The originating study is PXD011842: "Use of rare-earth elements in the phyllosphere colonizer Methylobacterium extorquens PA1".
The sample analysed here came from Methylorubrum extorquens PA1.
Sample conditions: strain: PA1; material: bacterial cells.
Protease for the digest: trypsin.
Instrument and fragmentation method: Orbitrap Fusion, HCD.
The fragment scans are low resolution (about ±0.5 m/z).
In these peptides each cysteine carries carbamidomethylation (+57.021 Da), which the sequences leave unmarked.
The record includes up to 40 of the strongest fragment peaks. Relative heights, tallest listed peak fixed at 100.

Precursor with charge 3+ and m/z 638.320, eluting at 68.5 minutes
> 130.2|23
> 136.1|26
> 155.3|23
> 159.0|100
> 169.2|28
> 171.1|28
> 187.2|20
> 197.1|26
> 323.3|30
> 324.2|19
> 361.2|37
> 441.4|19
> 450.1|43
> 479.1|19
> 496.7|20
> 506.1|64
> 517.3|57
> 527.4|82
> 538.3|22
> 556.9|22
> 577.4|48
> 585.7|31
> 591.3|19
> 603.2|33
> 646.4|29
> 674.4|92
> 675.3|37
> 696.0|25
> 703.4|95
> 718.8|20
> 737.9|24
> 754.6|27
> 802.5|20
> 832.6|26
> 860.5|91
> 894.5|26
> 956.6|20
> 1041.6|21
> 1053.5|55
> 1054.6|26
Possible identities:
  FRSDPAWPGPVWGVGER (confident, 99%)
Theoretical neutral mass: 1911.9380 Da | Share of listed intensity explained: 62% | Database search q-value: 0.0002 | Precursor neutral mass: 1911.938 Da
Peak annotations: 159.0 = immonium W, 361.2 = y3, 441.4 = y8-H2O(2+), 450.1 = y8(2+), 479.1 = y9(2+) or b8(2+), 506.1 = b4, 517.3 = y5, 527.4 = y10(2+), 603.2 = b5, 646.4 = a6, 674.4 = b6, 675.3 = b6 M+1, 703.4 = y6, 802.5 = y7, 860.5 = b7, 956.6 = y9, 1053.5 = y10, 1054.6 = y10 M+1